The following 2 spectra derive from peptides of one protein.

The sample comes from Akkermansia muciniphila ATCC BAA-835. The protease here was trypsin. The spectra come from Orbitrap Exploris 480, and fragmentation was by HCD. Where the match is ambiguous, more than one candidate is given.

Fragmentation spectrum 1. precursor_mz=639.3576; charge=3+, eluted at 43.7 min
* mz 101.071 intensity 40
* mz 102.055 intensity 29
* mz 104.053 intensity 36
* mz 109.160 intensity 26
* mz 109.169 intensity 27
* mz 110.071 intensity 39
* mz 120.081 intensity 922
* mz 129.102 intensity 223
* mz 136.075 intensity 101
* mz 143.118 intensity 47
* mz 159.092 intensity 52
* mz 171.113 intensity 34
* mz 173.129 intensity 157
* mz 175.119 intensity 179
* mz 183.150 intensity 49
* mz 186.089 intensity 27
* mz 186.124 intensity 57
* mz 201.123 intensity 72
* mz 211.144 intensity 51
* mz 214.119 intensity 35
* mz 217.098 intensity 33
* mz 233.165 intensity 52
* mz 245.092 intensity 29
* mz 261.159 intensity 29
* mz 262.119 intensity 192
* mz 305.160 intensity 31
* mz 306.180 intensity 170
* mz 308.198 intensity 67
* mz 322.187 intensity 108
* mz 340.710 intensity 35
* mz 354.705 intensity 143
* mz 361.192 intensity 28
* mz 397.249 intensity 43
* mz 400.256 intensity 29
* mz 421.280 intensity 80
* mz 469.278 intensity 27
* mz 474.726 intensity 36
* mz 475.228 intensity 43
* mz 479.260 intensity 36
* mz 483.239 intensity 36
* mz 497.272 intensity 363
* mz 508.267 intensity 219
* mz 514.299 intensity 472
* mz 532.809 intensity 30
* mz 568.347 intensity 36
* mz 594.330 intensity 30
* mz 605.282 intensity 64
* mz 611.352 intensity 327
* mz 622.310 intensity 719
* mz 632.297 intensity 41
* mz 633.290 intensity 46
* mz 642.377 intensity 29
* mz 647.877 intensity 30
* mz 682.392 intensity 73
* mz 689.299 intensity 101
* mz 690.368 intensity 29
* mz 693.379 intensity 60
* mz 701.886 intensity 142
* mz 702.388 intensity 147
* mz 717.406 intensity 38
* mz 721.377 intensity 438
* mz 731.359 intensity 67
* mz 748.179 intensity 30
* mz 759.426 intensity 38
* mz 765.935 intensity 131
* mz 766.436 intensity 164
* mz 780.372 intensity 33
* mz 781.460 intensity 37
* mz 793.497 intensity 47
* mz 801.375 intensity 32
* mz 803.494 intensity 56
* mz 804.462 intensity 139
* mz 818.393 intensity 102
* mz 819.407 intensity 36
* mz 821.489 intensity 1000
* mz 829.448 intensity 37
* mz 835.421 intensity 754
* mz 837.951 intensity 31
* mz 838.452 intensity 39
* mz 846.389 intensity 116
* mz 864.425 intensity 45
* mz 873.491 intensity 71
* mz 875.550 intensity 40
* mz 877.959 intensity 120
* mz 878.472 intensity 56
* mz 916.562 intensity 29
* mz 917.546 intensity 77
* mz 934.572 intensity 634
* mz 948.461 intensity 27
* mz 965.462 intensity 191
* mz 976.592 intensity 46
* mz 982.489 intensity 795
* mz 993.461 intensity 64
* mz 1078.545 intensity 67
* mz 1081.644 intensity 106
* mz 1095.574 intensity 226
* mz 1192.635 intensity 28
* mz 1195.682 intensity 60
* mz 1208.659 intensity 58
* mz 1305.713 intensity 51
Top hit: KTVANPPLIFNVNWFR - 0.99
Assigned peaks:
* 120.081 = immonium F
* 143.118 = internal VA-CO
* 159.092 = immonium W
* 171.113 = internal VA
* 173.129 = internal TV-CO
* 175.119 = y1
* 183.150 = internal PL-CO
* 186.089 = internal AN
* 186.124 = internal NV-CO
* 201.123 = internal TV
* 211.144 = internal PL
* 214.119 = internal NV
* 233.165 = internal IF-CO
* 261.159 = internal IF
* 262.119 = internal FN
* 305.160 = y2-NH3
* 306.180 = b6(2+)
* 308.198 = internal PPL
* 322.187 = y2
* 354.705 = b7(2+)
* 361.192 = y5(2+)
* 400.256 = b4
* 421.280 = internal PPLI
* 475.228 = internal FNVN
* 483.239 = y7-NH3(2+)
* 497.272 = b5-NH3
* 508.267 = y3
* 514.299 = b5
* 532.809 = b10-NH3(2+)
* 568.347 = internal PPLIF
* 594.330 = b6-NH3
* 605.282 = y4-NH3
* 611.352 = b6
* 622.310 = y4
* 647.877 = b12(2+)
* 682.392 = internal PPLIFN
* 693.379 = y11-NH3(2+)
* 701.886 = y11(2+)
* 702.388 = y11(2+) iso1
* 721.377 = y5
* 793.497 = a8
* 804.462 = b8-NH3
* 818.393 = y6-NH3
* 821.489 = b8
* 835.421 = y6
* 916.562 = b9-H2O
* 917.546 = b9-NH3
* 934.572 = b9
* 965.462 = y7-NH3
* 982.489 = y7
* 1078.545 = y8-NH3
* 1081.644 = b10
* 1095.574 = y8
* 1195.682 = b11
* 1208.659 = y9
* 1305.713 = y10

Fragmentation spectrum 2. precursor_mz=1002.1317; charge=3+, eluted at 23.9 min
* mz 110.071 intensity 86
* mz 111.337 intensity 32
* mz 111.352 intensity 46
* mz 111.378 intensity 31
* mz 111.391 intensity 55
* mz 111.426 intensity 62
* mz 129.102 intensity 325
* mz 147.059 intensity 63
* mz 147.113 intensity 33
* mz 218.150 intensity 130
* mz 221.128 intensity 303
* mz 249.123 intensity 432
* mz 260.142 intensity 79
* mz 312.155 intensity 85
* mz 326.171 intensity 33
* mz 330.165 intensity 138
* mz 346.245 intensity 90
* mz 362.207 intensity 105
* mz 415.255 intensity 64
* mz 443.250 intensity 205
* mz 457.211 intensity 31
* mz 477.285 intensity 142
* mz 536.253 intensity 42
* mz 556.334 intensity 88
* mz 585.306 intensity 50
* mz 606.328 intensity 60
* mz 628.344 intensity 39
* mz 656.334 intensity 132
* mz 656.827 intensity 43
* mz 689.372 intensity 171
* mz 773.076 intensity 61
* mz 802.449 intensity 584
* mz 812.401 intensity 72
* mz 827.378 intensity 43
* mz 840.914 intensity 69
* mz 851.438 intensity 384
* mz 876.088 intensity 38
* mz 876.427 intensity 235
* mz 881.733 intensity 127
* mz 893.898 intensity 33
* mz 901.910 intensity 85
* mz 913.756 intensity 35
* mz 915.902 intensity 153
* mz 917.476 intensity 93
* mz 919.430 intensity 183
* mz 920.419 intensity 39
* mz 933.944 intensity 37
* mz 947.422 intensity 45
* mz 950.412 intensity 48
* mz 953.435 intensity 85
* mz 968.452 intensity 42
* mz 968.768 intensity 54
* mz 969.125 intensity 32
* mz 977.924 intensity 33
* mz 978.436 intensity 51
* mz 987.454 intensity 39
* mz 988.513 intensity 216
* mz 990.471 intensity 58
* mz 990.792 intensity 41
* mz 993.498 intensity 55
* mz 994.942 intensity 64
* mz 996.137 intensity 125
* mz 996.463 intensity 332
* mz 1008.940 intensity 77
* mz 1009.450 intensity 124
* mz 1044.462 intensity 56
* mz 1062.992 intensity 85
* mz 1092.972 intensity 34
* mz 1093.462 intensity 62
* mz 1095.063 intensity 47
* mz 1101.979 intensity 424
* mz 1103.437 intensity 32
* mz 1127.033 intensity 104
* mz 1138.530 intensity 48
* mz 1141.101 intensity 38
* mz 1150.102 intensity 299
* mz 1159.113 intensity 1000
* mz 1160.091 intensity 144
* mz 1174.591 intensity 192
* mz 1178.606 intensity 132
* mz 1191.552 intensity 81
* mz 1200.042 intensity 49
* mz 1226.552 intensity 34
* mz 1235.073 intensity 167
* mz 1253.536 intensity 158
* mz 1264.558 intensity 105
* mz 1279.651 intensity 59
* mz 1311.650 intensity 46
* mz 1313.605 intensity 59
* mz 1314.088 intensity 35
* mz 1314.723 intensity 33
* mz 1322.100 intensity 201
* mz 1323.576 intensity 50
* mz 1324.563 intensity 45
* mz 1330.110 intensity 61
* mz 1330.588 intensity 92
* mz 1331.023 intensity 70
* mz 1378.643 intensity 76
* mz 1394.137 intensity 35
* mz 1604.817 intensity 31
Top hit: TFIC(pam)SEKEEDAGPTNHWADPVEMKAK - 0.90
Assigned peaks:
* 110.071 = immonium H
* 129.102 = y1-H2O
* 147.113 = y1
* 218.150 = y2
* 221.128 = a2
* 249.123 = b2
* 260.142 = internal MK
* 312.155 = internal DPV
* 326.171 = internal PVE
* 346.245 = y3
* 362.207 = b3
* 457.211 = internal PVEM
* 477.285 = y4
* 536.253 = b4
* 585.306 = internal PVEMK
* 606.328 = y5
* 656.334 = y11(2+)
* 802.449 = y7
* 812.401 = y14(2+)
* 840.914 = y15(2+)
* 876.427 = y16(2+)
* 881.733 = y23(3+)
* 915.902 = b16(2+)
* 917.476 = y8
* 919.430 = y24(3+)
* 933.944 = y17(2+)
* 968.452 = y25(3+)
* 988.513 = y9
* 996.137 = precursor-H2O(3+)
* 996.463 = precursor-NH3(3+)
* 1008.940 = b17(2+)
* 1009.450 = b17(2+) iso1
* 1044.462 = b18(2+)
* 1062.992 = y19(2+)
* 1092.972 = b19-H2O(2+)
* 1093.462 = b19-NH3(2+)
* 1101.979 = b19(2+)
* 1127.033 = y20(2+)
* 1174.591 = y10
* 1191.552 = y21(2+)
* 1200.042 = b21(2+)
* 1226.552 = y22-NH3(2+)
* 1235.073 = y22(2+)
* 1253.536 = b10
* 1264.558 = b22(2+)
* 1311.650 = y11
* 1322.100 = y23(2+)
* 1324.563 = b11
* 1378.643 = y24(2+)

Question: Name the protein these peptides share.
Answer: Phosphoenolpyruvate carboxykinase [GTP] (pckG, B2URF0).

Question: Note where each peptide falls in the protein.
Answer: TFICSEKEEDAGPTNHWADPVEMKAK (75-100), KTVANPPLIFNVNWFR (490-505).

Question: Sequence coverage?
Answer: The protein has 608 residues and they cover 42 of them (7%).